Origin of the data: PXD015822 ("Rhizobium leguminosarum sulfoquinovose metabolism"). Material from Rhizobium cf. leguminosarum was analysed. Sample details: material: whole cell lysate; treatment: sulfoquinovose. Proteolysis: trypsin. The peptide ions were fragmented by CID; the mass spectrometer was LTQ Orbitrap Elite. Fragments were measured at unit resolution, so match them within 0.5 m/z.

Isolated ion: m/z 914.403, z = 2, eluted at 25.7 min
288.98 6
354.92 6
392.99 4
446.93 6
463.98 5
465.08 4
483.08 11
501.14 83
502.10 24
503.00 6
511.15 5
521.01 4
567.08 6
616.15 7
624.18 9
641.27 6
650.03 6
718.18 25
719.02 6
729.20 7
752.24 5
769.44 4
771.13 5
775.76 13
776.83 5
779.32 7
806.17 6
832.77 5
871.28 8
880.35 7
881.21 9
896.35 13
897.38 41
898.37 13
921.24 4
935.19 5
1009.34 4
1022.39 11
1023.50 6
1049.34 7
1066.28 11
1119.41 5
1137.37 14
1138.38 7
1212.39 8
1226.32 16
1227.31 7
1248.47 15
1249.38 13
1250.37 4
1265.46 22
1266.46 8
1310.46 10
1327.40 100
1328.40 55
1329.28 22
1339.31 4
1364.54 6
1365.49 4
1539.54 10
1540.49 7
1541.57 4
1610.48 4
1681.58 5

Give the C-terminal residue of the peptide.
Lysine, written K.

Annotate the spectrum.
| m/z | ion |
|---|---|
| 288.98 | y3 +AAK |
| 501.14 | y5 +PD |
| 616.15 | y6 +D |
| 779.32 | y7 +Y |
| 1022.39 | y9 +DK |
| 1137.37 | y10 +D |
| 1265.46 | y11 +Q |
| 1364.54 | y12 +V |
| 718.18 | y13++ +A |
| 775.76 | y14++ +D |
| 392.99 | b3 +YND |
| 463.98 | b4 +A |
| 806.17 | b7 +VQD |
| 921.24 | b8 +D |
| 1049.34 | b9 +K |
| 1212.39 | b10 +Y |
| 1327.40 | b11 +D |
| 1539.54 | b13 +PD |
| 1610.48 | b14 +A |
| 1681.58 | b15 +A |
| 483.08 | y5-H2O |
| 1119.41 | y10-H2O |
| 1248.47 | y11-NH3 |
| 624.18 | y11-H2O++ |
| 446.93 | b4-NH3 |
| 1310.46 | b11-NH3 |
| 502.10 | y5 isotope |
| 1023.50 | y9 isotope |
| 1138.38 | y10 isotope |
| 1249.38 | y11-NH3 isotope |
| 1266.46 | y11 isotope |
| 1328.40 | b11 isotope |
| 1365.49 | y12 isotope |
| 1540.49 | b13 isotope |

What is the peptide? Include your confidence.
{"YNDAVQDDKYDPDAAK": "very high, 99%"}

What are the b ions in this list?
b3, b4, b7, b8, b9, b10, b11, b13, b14 and b15.

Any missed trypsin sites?
No cut occurred after K9, so the count is 1.